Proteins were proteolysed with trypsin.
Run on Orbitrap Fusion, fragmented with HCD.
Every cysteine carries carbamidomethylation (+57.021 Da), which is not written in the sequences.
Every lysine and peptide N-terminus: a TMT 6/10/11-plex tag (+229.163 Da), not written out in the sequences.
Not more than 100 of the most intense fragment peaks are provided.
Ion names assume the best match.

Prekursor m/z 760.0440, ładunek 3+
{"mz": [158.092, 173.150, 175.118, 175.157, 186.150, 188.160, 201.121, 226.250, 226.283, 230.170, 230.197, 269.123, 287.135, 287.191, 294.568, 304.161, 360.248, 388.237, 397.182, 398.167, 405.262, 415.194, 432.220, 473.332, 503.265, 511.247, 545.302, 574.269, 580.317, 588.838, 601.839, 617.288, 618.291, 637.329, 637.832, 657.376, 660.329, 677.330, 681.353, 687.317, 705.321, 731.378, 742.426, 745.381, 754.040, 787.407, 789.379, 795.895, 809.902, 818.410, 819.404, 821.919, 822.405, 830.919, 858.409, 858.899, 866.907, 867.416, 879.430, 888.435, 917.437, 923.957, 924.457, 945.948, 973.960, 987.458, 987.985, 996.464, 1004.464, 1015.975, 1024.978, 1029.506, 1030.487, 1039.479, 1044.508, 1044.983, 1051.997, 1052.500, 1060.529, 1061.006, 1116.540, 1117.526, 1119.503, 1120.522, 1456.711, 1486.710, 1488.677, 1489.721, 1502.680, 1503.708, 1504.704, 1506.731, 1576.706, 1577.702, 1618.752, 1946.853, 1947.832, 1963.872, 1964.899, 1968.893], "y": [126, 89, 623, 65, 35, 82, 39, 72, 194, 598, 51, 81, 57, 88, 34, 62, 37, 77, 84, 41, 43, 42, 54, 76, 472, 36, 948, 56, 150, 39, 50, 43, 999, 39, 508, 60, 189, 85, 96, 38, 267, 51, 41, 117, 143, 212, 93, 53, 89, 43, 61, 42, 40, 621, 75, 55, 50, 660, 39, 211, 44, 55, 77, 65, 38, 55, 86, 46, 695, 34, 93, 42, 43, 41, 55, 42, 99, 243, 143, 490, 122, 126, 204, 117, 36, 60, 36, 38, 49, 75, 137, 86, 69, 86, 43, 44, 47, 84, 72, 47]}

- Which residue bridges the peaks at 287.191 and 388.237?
  A difference of 101.046 is observed; it matches threonine (T), residue mass 101.048.

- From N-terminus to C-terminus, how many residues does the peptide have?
  16 residues.

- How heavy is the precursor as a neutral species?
  It is 2277.110 Da, since (m/z − 1.00728) × 3 gives that value.

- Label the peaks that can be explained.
  175.118  y1
304.161  y2
432.220  y3
545.302  y4
660.329  y5
789.379  y6
917.437  y7
1004.464  y8
1119.503  y9
787.407  y11^2+
830.919  y12^2+
888.435  y13^2+
945.948  y14^2+
996.464  y15^2+
287.191  b1
388.237  b2
503.265  b3
618.291  b4
705.321  b5
580.317  b7^2+
637.832  b8^2+
681.353  b9^2+
745.381  b10^2+
809.902  b11^2+
867.416  b12^2+
923.957  b13^2+
987.985  b14^2+
1052.500  b15^2+
158.092  y1-NH3
287.135  y2-NH3
415.194  y3-NH3
821.919  y12-H2O^2+
822.405  y12-NH3^2+
879.430  y13-H2O^2+
987.458  y15-H2O^2+
687.317  b5-H2O
858.409  b12-H2O^2+
858.899  b12-NH3^2+
360.248  a2
677.330  a5
754.040  p-H2O^3+
657.376  internal DSPK
230.170  intact tag
924.457  b13^2+ iso1

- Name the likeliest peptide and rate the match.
  GTDDSPKDSQEDLQER
Assignment confidence: firm, 99%

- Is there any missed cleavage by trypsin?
  1, namely after K7.

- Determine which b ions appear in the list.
  b1, b2, b3, b4, b5, b7, b8, b9, b10, b11, b12, b13, b14 and b15.